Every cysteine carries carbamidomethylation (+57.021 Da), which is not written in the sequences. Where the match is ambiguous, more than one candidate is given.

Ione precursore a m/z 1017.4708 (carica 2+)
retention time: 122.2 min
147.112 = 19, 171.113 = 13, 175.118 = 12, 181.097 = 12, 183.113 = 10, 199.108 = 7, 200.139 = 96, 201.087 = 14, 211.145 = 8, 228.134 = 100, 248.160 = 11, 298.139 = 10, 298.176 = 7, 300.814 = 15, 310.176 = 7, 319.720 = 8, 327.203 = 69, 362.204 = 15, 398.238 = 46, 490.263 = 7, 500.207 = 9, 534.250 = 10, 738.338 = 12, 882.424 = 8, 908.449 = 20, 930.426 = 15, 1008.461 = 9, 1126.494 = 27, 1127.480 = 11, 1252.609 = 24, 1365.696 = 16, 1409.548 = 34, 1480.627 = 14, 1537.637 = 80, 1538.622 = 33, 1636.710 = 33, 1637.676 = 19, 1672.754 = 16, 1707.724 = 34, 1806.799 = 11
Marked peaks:
147.112 → y1 +K
248.160 → y2 +T
362.204 → y3 +N
534.250 → y5 +GD
738.338 → y7 +GF
908.449 → y9 +GL
1409.548 → y13
1480.627 → y14 +A
1537.637 → y15 +G
1636.710 → y16 +V
1707.724 → y17 +A
1806.799 → y18 +V
228.134 → b2 +NI
327.203 → b3 +V
398.238 → b4 +A
1126.494 → b11
1672.754 → b17
310.176 → b3-NH3
200.139 → a2
1008.461 → precursor-H2O(2+)
171.113 → int(VA)
Assignment: NIVAVGAGFCDGLGFGDNTK and a sodium ion in place of a proton (+21.982 Da), position not fixed by the fragments
Assignment confidence: 90%
Close rivals: none
Precursor neutral mass: 2032.927 Da

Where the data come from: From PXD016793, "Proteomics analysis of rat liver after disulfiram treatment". Source species: Rattus norvegicus. Recorded for this sample: strain: Sprague-Dawley; material: liver; treatment: none (standard diet alone); dose: 0 mg/kg body weight; medium: standard diet; time: 12 weeks. Proteins were cut into peptides with trypsin. Instrument: Q Exactive, HCD.